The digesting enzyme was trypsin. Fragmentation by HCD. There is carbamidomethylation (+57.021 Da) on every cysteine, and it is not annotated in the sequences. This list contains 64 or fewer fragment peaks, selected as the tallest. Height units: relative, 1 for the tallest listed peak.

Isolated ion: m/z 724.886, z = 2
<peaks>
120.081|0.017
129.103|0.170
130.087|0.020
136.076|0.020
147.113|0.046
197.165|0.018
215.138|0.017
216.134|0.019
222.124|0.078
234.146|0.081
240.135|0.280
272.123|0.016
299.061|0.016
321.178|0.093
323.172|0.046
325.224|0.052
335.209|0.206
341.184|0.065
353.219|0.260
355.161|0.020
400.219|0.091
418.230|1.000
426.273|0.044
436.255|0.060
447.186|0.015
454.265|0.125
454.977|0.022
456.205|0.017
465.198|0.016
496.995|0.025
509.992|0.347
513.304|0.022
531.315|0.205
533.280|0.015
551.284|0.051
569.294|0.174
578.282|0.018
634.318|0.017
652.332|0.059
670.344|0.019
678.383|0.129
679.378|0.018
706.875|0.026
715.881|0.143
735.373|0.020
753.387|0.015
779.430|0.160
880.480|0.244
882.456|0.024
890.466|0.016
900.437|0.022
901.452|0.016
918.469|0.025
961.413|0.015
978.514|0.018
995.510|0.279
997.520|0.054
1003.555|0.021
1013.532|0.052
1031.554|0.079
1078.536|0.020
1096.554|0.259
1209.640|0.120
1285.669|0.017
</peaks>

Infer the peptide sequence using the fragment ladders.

Neutral mass 1447.757 Da (precursor m/z 724.886, 2+).

y series, C-terminal residue first, counted from water plus a proton (19.018):
y1 147.113: +128.095 = K
y2 234.146: +87.033 = S
y3 321.178: +87.032 = S
y4 418.230: +97.052 = P
y5 531.315: +113.085 = L/I
y6 678.383: +147.068 = F
y7 779.430: +101.047 = T
y8 880.480: +101.050 = T
y9 995.510: +115.030 = D
y10 1096.554: +101.044 = T
y11 1209.640: +113.086 = L/I
What is left from the last y ion to MH+: 239.12 = a gap that this step does not resolve

b series, N-terminal residue first, counted from a proton (1.007):
b ion 240.135: +239.128 = a gap that this step does not resolve
b ion 353.219: +113.084 = L/I
b ion 454.265: +101.046 = T
b ion 569.294: +115.029 = D
b ion 670.344: +101.050 = T

Reading, N- to C-terminus: <gap 239.128>LTDTTFLPSSK (unresolved stretches are given as masses). Any L could be I.

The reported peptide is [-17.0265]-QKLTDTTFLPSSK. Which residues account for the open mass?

[-17.0265]-QK weighs 239.127, for the gap of 239.128.
The peptide's calculated mass is 1447.756 Da.

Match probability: 99%
Ion assignments: 147.113: y1, 234.146: y2, 321.178: y3, 418.230: y4, 531.315: y5, 678.383: y6, 779.430: y7, 880.480: y8, 995.510: y9, 1096.554: y10, 1209.640: y11, 240.135: b2, 353.219: b3, 454.265: b4, 569.294: b5, 670.344: b6, 129.103: y1-H2O, 130.087: y1-NH3, 216.134: y2-H2O, 400.219: y4-H2O, 513.304: y5-H2O, 1078.536: y10-H2O, 222.124: b2-H2O, 335.209: b3-H2O, 436.255: b4-H2O, 551.284: b5-H2O, 652.332: b6-H2O, 753.387: b7-H2O, 1013.532: b9-H2O, 325.224: a3, 426.273: a4, 715.881: precursor-H2O(2+), 215.138: internal LT, 272.123: internal PSS, 465.198: internal DTTF, 120.081: immonium F